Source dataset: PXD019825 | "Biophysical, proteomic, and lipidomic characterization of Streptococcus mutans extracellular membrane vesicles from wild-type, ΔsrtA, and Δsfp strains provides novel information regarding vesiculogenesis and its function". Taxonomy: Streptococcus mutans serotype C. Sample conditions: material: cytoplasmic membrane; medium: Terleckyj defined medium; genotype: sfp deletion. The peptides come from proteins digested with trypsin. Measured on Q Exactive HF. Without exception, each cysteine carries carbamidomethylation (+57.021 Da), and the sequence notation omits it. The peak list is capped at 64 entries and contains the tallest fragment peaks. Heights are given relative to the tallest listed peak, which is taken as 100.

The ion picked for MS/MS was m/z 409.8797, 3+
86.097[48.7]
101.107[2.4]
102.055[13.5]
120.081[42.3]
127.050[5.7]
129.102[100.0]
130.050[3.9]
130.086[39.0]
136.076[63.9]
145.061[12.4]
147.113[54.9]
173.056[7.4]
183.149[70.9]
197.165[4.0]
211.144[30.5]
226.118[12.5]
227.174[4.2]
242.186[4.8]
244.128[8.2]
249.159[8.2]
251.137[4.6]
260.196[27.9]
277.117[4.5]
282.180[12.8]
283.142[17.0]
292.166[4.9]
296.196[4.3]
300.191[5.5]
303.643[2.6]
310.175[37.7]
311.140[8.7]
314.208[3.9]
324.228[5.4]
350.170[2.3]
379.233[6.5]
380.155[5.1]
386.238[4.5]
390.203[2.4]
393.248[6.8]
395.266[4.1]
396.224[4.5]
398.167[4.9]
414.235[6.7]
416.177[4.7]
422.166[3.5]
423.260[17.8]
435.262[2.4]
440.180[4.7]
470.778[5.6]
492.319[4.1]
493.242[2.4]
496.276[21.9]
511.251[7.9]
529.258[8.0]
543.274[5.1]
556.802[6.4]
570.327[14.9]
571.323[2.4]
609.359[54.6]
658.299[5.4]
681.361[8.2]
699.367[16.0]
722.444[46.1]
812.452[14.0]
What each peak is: 129.102 (y1-H2O); 136.076 (immonium Y); 147.113 (y1); 86.097 (immonium L/I); 120.081 (immonium F); 130.086 (y1-NH3); 260.196 (y2); 423.260 (y3); 283.142 (internal FY-CO); 699.367 (y5); 570.327 (y4); 812.452 (y6); 102.055 (immonium E); 145.061 (a2); 311.140 (internal FY); 681.361 (y5-H2O); 244.128 (internal DK); 529.258 (b5); 511.251 (b5-H2O); 173.056 (b2); 414.235 (internal GDKI); 556.802 (y9++); 470.778 (y7++); 658.299 (b6); 398.167 (b4-H2O); 242.186 (y2-H2O); 440.180 (internal EFY); 416.177 (b4); 277.117 (internal EF); 101.107 (immonium K); 390.203 (internal IEF)
Best hit: N[Deamidated]GDKIEFYLK
Assignment confidence: almost certain, 99%
PTMs: deamidation on N1; Precursor error: -0.8 ppm; Share of listed intensity explained: 59%; Cleavages seen: 9 of 9; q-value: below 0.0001; Protein: DUF4430 domain-containing protein (IGS65_004505, A0AAX1K5N0); Species: Streptococcus mutans; Observed mass: 1226.617 Da; Order not fixed by the main ion series: none